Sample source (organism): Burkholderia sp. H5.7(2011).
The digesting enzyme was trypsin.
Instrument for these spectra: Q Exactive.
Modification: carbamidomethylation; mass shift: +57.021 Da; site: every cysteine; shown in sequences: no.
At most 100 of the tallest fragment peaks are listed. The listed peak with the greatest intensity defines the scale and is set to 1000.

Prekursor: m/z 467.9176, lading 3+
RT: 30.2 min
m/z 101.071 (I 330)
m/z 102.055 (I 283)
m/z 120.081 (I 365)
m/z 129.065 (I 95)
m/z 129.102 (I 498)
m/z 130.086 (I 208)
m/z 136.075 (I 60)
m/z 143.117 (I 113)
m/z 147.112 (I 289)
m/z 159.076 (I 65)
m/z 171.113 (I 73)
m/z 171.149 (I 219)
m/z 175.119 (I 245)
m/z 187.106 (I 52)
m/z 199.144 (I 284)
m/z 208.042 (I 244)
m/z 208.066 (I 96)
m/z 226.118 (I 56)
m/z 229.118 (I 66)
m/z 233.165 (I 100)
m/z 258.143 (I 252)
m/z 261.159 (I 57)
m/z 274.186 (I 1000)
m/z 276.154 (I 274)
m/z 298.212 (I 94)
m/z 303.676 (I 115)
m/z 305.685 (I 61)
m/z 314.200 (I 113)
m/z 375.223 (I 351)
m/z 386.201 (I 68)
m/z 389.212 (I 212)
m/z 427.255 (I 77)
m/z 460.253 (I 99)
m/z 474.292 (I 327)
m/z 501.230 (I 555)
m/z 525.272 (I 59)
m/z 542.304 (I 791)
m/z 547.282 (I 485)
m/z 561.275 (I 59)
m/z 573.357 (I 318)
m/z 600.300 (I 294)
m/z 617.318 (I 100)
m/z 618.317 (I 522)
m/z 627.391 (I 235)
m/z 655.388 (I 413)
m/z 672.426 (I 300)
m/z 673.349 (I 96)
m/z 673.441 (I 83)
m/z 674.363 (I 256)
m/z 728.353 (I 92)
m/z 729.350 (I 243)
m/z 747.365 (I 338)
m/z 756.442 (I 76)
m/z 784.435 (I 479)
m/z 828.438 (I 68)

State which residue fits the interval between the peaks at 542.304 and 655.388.
Difference 113.084, in line with leucine or isoleucine (L/I) (residue mass 113.084).

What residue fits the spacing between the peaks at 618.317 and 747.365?
The interval measures 129.048 and matches glutamate (E), residue mass 129.043.

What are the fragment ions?
| m/z | ion |
|---|---|
| 175.119 | y1 |
| 274.186 | y2 |
| 389.212 | y3 |
| 460.253 | y4 |
| 547.282 | y5 |
| 618.317 | y6 |
| 747.365 | y7 |
| 542.304 | b5 |
| 655.388 | b6 |
| 784.435 | b7 |
| 600.300 | y6-H2O |
| 729.350 | y7-H2O |
| 525.272 | b5-NH3 |
| 627.391 | a6 |
| 143.117 | internal GL-CO |
| 159.076 | internal AS |
| 171.113 | internal GL |
| 101.071 | Imm-Q |
| 102.055 | Imm-E |

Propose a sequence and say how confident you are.
SRIQGLEASADVR
Confidence in the match: 0.99
Not ruled out: -
Looks chimeric with: DKAADVQVVVVEK/3 at m/z 467.27, with y1 147.112, y2 276.154, y3 375.223, b4 386.201, y4 474.292, b5 501.230, y5 573.357, y6 672.426, b7 728.353